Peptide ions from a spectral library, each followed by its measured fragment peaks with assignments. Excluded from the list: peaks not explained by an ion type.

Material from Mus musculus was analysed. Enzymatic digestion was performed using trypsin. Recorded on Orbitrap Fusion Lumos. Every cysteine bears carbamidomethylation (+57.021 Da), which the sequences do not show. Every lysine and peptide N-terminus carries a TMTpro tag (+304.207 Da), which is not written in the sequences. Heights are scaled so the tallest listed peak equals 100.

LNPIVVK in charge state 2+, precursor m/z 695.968
305.214 (68) (whole tag)
310.212 (10) (int. PIV)
325.186 (13) (int. NPI)
390.303 (34) (a1)
418.298 (65) (b1)
424.255 (8) (int. NPIV)
451.319 (100) (y1)
504.346 (13) (a2)
532.341 (77) (b2)
550.387 (42) (y2)
629.393 (16) (b3)
649.456 (30) (y3)
714.482 (19) (a4)
742.477 (35) (b4)
762.539 (5) (y4)
813.552 (5) (a5)
841.545 (28) (b5)
859.592 (36) (y5)
940.612 (8) (b6)
973.633 (8) (y6)
Reliability: very high, 99%